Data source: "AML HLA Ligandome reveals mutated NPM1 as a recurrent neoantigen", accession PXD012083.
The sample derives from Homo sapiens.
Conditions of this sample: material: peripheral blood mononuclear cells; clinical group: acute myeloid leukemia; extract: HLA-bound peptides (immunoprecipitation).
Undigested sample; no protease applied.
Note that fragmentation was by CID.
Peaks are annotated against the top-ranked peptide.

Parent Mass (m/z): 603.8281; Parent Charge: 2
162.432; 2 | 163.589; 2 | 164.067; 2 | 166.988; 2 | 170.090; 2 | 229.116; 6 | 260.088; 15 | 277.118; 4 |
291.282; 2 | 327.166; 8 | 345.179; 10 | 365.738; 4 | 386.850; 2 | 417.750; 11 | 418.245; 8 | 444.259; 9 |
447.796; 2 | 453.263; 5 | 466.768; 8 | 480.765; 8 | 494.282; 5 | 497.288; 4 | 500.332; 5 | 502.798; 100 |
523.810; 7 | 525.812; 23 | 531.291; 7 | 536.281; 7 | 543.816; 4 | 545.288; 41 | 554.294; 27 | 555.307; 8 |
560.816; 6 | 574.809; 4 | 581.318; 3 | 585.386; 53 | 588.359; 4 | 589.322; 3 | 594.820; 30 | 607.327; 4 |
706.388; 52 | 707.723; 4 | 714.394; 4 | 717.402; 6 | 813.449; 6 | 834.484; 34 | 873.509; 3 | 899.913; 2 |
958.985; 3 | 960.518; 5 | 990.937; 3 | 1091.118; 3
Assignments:
| m/z | ion |
|---|---|
| 229.12 | y2-H2O+ |
| 260.09 | b3+ |
| 277.12 | int. FE |
| 345.18 | y6-NH3++ |
| 417.75 | y7++ |
| 480.77 | b9++ |
| 494.28 | y9-NH3++ |
| 502.80 | y9++ |
| 536.28 | b10-H2O++ |
| 545.29 | b10++ |
| 594.82 | precursor-H2O++ |
| 706.39 | y6+ |
| 714.39 | b7+ |
| 813.45 | b8+ |
| 834.48 | y7+ |
| 960.52 | b9+ |
Candidate peptides: {"SDGLKGRVFEV": 0.99}
PTMs: none; Explained intensity: 59%; Neutral mass: 1205.642 Da